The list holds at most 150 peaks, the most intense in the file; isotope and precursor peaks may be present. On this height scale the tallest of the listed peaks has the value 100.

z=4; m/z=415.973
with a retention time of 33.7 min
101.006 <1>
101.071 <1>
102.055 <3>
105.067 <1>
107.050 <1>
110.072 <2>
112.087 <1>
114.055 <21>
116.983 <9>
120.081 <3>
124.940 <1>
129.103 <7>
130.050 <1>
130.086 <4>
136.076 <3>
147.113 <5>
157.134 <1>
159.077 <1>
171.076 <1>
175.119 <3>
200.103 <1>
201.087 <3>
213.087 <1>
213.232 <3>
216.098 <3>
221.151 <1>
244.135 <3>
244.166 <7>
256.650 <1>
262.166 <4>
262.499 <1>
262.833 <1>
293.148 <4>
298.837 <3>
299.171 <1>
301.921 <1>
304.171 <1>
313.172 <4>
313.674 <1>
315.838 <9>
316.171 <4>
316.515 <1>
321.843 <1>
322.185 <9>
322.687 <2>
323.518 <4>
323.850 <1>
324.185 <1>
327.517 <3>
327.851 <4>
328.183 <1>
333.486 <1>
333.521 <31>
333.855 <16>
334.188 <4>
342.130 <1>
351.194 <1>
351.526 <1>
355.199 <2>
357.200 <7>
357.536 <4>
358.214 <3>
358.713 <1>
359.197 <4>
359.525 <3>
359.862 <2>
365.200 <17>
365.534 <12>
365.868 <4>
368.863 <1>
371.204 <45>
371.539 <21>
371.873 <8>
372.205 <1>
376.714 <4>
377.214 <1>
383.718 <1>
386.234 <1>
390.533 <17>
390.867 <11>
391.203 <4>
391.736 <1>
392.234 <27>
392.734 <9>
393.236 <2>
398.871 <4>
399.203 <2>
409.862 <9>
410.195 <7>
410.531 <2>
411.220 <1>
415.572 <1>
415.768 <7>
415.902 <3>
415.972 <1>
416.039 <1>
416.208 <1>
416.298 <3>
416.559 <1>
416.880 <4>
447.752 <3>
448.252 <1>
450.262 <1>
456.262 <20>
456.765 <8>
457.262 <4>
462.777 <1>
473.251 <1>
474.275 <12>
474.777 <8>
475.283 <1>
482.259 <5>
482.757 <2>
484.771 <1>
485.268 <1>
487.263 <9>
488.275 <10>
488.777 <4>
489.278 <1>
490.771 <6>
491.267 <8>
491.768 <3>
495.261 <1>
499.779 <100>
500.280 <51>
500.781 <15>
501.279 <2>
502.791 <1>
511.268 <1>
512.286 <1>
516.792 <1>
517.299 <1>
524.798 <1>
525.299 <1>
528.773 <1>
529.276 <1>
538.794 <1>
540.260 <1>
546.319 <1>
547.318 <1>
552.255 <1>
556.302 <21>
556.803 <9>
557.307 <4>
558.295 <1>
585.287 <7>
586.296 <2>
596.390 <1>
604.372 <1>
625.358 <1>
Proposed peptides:
1) TRTIRSPYTPDEPK (confidence 0.90)
Modified residues: none
Chemical formula: C72H117N21O24
Theoretical neutral mass: 1659.8580 Da
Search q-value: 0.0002
Protein: Amyloid-beta A4 precursor protein-binding family A member 1 (Apba1, B2RUJ5)
Protein's organism: Mus musculus
Residues the ladder does not order: T1-T3, I4-S6, P7-Y8, P10-E12
Fragment annotation: 147.11 y1 +K, 244.17 y2 +P, 585.29 y5 +PDE, 293.15 y5^2, 359.20 b3 +TRT, 358.21 b6^2 +IRS, 488.28 b8^2 +PY, 538.79 b9^2 +T, 129.10 y1-H2O, 130.09 y1-NH3, 355.20 y3-H2O, 415.97 prec^4, 102.06 imm. E, 112.09 imm. R-NH3, 136.08 imm. Y, 358.71 b6^2 13C, 488.78 b8^2 13C, 489.28 b8^2 13C2, 586.30 y5 13C

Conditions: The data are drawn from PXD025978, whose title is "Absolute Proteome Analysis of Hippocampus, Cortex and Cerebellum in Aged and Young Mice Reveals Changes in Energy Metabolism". Species: Mus musculus. Sample details: strain: C57BL/10J; extract: SDS lysate, MED FASP LysC and trypsin digest. The sample was digested using trypsin. Fragmentation by HCD; spectra measured on Q Exactive HF.